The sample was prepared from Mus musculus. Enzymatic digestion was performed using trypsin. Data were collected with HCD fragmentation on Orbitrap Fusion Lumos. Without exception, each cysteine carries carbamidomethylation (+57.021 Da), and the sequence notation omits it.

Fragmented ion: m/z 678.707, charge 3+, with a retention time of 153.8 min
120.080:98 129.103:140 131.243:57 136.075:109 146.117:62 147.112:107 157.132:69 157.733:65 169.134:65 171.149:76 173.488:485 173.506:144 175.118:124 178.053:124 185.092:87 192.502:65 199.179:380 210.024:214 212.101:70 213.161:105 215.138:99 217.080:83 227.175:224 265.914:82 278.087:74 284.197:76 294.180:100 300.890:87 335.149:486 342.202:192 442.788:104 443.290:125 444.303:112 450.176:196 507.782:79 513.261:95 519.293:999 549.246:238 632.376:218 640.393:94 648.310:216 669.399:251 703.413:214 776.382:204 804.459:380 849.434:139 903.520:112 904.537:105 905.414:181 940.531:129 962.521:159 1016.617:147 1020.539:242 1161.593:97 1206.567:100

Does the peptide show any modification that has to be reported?
Yes, deamidation on N15.

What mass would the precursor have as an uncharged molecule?
2033.099 Da; that is (m/z − 1.00728) times 3.

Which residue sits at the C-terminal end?
Arginine, i.e. R.

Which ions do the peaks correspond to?
immonium Y 136.075
y1+ 175.118
y3-NH3++ 217.080
int(GIL) 284.197
y2+ 335.149
y3+ 450.176
y4+ 549.246
b5+ 632.376
y5+ 648.310
y6+ 776.382
b8+ 903.520
y7+ 905.414
b9+ 1016.617

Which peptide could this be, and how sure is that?
1. YKQIVLTGILEQVVN(deam)CR, almost certain, 98%

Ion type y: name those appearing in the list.
y1, y2, y3, y4, y5, y6 and y7.